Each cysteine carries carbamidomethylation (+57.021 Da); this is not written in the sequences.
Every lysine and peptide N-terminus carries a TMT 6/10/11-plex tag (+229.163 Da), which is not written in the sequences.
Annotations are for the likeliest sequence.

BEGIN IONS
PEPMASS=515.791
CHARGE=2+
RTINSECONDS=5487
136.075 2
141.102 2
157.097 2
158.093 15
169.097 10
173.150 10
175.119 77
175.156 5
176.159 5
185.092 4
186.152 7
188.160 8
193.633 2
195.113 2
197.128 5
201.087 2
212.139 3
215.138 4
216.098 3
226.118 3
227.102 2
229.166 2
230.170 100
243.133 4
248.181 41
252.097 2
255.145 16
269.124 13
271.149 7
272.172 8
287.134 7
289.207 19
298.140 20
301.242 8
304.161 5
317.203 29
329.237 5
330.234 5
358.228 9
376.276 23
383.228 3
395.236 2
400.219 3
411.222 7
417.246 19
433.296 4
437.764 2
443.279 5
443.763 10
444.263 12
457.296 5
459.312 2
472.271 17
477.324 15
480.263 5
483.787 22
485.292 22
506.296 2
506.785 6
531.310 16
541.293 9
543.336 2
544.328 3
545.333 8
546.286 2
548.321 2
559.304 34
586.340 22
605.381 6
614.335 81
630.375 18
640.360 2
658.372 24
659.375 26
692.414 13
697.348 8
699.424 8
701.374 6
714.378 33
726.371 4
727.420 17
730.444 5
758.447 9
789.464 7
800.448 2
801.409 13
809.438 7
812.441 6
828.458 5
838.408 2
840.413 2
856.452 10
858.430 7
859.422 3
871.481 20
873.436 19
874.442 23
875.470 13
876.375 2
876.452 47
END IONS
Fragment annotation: {"y1 +R": 175.119, "y2 +E": 304.161, "y3 +I": 417.246, "y4 +E": 546.286, "y6 +PA": 714.378, "b1 +S": 317.203, "b3 +PA": 485.292, "b4 +E": 614.335, "b5 +I": 727.420, "y1-NH3": 158.093, "y2-NH3": 287.134, "y3-NH3": 400.219, "y6-NH3": 697.348, "a1": 289.207, "a3": 457.296, "a4": 586.340, "a5": 699.424, "precursor-H2O²⁺": 506.785, "internal PAE": 298.140, "internal PAEI": 411.222, "tag ion": 230.170}
First choice: SPAEIER, probability 95%
PTMs: only the fixed ones | Elemental formula: C41[13C]4H76N11[15N]O15 | Intensity explained: 42% | Bonds covered: 5 of 6 | Source protein: Xaa-Pro aminopeptidase 3 (XPNPEP3, Q9NQH7) | Organism: Homo sapiens

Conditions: Sample origin: Homo sapiens. Recorded for this sample: material: lung tissue; clinical group: never-smoker lung adenocarcinoma without EGFR or ALK alteration; extract: tryptic peptides, high-pH reversed-phase fraction, global proteome; fraction: 14. Proteins were digested with trypsin. Instrument and fragmentation method: Q Exactive, HCD.